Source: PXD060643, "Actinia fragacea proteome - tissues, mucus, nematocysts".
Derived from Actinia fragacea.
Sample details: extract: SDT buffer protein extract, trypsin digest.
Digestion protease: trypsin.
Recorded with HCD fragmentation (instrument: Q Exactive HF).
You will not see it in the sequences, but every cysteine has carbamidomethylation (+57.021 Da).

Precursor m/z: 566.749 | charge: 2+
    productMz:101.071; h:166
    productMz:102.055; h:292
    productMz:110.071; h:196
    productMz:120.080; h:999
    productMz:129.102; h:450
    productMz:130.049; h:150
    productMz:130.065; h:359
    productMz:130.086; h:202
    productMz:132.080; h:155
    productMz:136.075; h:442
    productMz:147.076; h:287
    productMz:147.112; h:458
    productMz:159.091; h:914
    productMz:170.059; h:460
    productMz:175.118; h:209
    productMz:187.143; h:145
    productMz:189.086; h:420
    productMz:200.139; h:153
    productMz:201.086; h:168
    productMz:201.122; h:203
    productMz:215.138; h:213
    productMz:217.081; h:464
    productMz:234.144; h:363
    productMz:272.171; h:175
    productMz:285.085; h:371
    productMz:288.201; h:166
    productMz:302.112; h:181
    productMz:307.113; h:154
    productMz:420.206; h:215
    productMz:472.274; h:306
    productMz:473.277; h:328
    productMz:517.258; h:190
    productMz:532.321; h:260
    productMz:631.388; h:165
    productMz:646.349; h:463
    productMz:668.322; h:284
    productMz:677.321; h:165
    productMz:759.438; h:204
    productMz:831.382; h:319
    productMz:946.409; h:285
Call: WDYTFGESK [secure, 99%]
Chemical formula: C53H69N11O17; Calculated monoisotopic mass: 1131.4873 Da; Share of listed intensity explained: 45%; Observed mass: 1131.483 Da
Assigned peaks: 102.06 Imm-E; 120.08 Imm-F; 129.10 y1-H2O; 130.09 y1-NH3; 136.08 Imm-Y; 147.11 y1; 159.09 Imm-W; 234.14 y2; 302.11 b2; 420.21 y4; 668.32 y6; 831.38 y7; 946.41 y8